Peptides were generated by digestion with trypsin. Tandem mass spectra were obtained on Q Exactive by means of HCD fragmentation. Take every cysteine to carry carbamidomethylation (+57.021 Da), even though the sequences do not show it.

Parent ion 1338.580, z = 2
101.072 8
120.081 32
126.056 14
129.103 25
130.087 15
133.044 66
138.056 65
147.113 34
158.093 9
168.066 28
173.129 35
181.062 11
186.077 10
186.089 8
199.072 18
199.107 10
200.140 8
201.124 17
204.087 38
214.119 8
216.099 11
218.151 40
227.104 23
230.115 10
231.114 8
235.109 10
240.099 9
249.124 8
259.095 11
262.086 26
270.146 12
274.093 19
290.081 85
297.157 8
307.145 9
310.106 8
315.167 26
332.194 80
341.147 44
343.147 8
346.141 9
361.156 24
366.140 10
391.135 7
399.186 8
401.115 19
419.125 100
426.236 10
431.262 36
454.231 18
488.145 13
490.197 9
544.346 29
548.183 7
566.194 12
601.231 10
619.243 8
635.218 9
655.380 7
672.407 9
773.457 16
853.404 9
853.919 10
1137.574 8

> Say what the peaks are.
ion	m/z
y1 +K	147.11
y2 +A	218.15
y3 +N	332.19
y4 +V	431.26
y5 +L	544.35
y6 +Q	672.41
y7 +T	773.46
y10 +GCF	1137.57
b2 +SI	201.12
b3 +C	361.16
b4 +E	490.20
b5 +E	619.24
y1-H2O	129.10
y1-NH3	130.09
y2-H2O	200.14
y3-NH3	315.17
y6-NH3	655.38
b3-H2O	343.15
b5-H2O	601.23
a2	173.13
internal-CEE-H2O	401.12
internal-CEE	419.13
internal-CEEF	566.19
imm Q	101.07
imm F	120.08
imm C(cam)	133.04

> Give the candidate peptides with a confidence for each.
SICEEFSQQADDEGCFTQLVNAK
Confidence in the match: confident

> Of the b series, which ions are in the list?
b2, b3, b4 and b5.